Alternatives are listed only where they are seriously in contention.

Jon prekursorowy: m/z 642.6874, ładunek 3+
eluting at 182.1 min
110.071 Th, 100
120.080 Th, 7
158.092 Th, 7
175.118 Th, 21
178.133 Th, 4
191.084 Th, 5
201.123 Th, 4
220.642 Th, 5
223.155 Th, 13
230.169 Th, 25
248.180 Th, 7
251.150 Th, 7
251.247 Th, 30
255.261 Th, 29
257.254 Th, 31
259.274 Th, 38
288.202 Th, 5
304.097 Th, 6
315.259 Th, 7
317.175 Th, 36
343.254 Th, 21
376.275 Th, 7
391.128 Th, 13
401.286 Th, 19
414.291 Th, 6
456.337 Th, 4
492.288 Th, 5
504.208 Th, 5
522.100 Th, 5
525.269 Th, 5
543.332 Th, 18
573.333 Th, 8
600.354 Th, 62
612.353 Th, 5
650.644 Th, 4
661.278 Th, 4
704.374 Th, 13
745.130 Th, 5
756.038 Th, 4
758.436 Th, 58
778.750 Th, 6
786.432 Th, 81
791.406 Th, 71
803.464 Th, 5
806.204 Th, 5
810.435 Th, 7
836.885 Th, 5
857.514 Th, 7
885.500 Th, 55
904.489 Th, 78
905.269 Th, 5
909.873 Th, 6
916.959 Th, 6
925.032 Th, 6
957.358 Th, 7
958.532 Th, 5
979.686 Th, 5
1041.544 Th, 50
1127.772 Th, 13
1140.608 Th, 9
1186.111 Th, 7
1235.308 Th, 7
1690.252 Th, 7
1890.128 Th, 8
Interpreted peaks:
110.071 → imm(H)
786.432 → b5
904.489 → y8
791.406 → y7
600.354 → b4
758.436 → a5
885.500 → b6
1041.544 → y9
230.169 → cleaved tag
175.118 → y1
343.254 → b1
401.286 → y3
543.332 → b3
704.374 → y6
223.155 → internal HL-CO
391.128 → internal SMGD
1140.608 → y10
573.333 → y5
158.092 → y1-NH3
315.259 → a1
251.150 → internal HL
304.097 → internal MGD
414.291 → b2
288.202 → y2
201.123 → internal LS
Ranked matches: {"[TMT6plex]-LAEGWVHLSMGDILR": "almost certain, 99%"}
Precursor mass error: +0.4 ppm
Bond coverage: 13 of 14
Source protein: adenylate kinase (MGAL_10B065799, A0A8B6BEU5)
Residues: 210-224
Order taken from the database: G11-D12

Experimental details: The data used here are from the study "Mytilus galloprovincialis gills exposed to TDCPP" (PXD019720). This one is from Mytilus galloprovincialis. Conditions of this sample: run type: fraction series; material: gills; mixed conditions: control, solvent control (acetone) and TDCPP 10 µg/L at 7 and 28 days; extract: high pH reversed-phase peptide fraction; fraction: fraction 8. Cleavage enzyme: trypsin. Instrument for these spectra: LTQ Orbitrap Elite.